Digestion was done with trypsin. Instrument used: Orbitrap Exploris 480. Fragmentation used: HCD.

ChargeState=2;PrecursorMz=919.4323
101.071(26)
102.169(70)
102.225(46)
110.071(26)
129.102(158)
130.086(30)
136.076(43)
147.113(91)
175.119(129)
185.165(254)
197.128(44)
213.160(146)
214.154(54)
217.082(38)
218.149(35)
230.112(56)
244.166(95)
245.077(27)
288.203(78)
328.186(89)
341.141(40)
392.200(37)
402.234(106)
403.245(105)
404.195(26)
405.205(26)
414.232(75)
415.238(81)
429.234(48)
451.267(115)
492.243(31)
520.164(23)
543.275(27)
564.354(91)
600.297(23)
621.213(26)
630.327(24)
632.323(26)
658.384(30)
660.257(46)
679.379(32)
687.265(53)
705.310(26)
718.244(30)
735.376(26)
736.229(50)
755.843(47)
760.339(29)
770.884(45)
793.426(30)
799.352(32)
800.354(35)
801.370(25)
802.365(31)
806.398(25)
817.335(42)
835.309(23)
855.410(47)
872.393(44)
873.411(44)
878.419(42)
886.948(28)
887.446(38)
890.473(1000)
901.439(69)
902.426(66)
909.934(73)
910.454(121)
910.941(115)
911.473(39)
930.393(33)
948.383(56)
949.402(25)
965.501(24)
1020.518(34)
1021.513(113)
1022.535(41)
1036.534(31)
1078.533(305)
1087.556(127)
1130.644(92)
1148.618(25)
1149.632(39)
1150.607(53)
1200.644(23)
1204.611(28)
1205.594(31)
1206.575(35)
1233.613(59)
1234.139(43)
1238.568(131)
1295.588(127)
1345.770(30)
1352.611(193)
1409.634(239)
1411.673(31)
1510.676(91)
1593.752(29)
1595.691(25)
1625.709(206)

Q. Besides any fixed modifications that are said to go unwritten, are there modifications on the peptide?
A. Yes, the peptide is modified: carbamidomethylation on C8.

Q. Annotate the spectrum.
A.
136.076: immonium Y
175.119: y1
185.165: a2
213.160: b2
217.082: DT internal
288.203: y2
328.186: b3
429.234: b4
451.267: y3
543.275: b6
564.354: y4
600.297: b7
679.379: y5
705.310: y13++
755.843: y14++
760.339: b8
793.426: y6
890.473: y7
948.383: b10
1021.513: y8
1078.533: y9
1238.568: y10
1295.588: y11
1352.611: y12
1409.634: y13
1510.676: y14
1625.709: y15

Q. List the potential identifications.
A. IVDTGGGC[+57.0215]GMPNDLYLR
Est. probability: 99%

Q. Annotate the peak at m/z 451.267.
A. m/z 451.267 is identified as y3, representing the last 3 residues (YLR), charge 1+.